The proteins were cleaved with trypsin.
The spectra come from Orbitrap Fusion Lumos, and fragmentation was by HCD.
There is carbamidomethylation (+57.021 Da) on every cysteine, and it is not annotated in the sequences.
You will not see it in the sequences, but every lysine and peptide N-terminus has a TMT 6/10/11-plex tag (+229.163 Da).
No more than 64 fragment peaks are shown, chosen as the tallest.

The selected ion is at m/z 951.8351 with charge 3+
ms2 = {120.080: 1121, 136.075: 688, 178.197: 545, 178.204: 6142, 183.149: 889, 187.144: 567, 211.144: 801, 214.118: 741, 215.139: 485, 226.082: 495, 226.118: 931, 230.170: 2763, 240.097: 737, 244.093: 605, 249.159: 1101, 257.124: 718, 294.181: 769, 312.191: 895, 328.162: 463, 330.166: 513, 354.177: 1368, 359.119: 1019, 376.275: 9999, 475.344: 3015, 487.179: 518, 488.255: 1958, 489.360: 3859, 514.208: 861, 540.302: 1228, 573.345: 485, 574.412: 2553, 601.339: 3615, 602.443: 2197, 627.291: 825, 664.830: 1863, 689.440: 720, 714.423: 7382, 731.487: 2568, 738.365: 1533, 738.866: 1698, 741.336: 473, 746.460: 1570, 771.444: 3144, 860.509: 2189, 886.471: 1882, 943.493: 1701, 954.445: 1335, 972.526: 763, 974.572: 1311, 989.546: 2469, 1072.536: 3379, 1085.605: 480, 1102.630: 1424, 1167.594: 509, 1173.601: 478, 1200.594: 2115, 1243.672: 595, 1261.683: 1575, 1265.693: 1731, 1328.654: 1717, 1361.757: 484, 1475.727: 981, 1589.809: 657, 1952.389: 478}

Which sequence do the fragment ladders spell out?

Given a precursor m/z of 951.8351 and a charge of 3+, the neutral mass equals 2852.483 Da.

y series (read from the C-terminus; start 19.018, water plus a proton):
y1 376.275: +357.257 = K(+229.16)
y2 475.344: +99.069 = V
y3 574.412: +99.068 = V
y4 689.440: +115.028 = D
y5 746.460: +57.020 = G
y6 860.509: +114.049 = N
y7 989.546: +129.037 = E
y8 1102.630: +113.084 = L/I
y9 1265.693: +163.063 = Y
Last y -> MH+ (whole peptide): 1587.80 = unidentified residues

b ions read from the N-terminal end; the starting point is a proton (1.007):
b2 488.255: +487.248 = maybe E + E, after taking off the terminal +229.16
b3 601.339: +113.084 = L/I
b4 714.423: +113.084 = L/I
b5 771.444: +57.021 = G
b6 886.471: +115.027 = maybe D
b7 943.493: +57.022 = G
b8 1072.536: +129.043 = E
b9 1200.594: +128.058 = Q
b10 1328.654: +128.060 = Q
b11 1475.727: +147.073 = F

The complement of y 1265.693 lies 113.08 from b 1475.727: L/I

What the steps support is [487.248 Da]LLG[115.027 Da]GEQQFLYLENGDVVK; they leave the rest open. Mass does not tell L from I, so L stands for either.

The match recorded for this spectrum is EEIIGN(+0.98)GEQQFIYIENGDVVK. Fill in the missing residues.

Gap 487.248 -> (+229.16)-EE (487.248)
Gap 115.027 -> N(+0.98) (115.027)
Calculated mass 2852.485 Da; observed 2852.483 Da.

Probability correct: 0.99
Peak identities: 376.275 y1 | 714.423 b4 | 601.339 b3 | 1072.536 b8 | 771.444 b5 | 475.344 y2 | 230.170 whole tag | 574.412 y3 | 989.546 y7 | 860.509 y6 | 1200.594 b9 | 488.255 b2 | 886.471 b6 | 1265.693 y9 | 1328.654 b10 | 943.493 b7 | 746.460 y5 | 1102.630 y8 | 120.080 F immonium | 359.119 int GN(+0.98)GE | 1475.727 b11 | 972.526 y7-NH3 | 689.440 y4 | 257.124 int QQ | 136.075 Y immonium | 244.093 int EN | 226.082 int EN-H2O | 573.345 a3 | 1361.757 y10-NH3 | 1085.605 y8-NH3